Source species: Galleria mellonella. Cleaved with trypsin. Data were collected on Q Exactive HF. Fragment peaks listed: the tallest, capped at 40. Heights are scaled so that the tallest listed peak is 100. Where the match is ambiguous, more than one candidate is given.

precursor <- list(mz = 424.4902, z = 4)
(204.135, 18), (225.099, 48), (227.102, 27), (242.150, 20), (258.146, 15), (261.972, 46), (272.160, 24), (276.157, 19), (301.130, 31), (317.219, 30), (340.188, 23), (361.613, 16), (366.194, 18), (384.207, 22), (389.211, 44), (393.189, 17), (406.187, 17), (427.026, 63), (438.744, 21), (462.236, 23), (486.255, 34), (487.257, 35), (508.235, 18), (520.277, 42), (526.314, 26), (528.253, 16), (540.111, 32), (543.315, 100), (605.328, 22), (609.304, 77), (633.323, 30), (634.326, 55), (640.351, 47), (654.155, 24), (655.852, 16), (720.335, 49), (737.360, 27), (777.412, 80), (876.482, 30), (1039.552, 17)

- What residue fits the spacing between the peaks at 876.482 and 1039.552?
  It works out to 163.070, which fits tyrosine (Y) (residue mass 163.063).

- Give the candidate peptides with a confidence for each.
  - ASLLTGLYVHNHLTR, 99%

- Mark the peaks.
  543.315: b6; 777.412: y6; 640.351: y5; 389.211: y6++; 520.277: y8++; 876.482: y7; 526.314: y4; 272.160: b3; 605.328: y10++; 438.744: y7++; 1039.552: y8; 655.852: y11++

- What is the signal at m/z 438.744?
  That's y7++ at m/z 438.744, in other words the last 7 residues (VHNHLTR), charge 2+.

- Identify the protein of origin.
  N-acetylglucosamine-6-sulfatase-like isoform X1 (LOC113515196, A0ABM3MKT6), residues 69 to 83.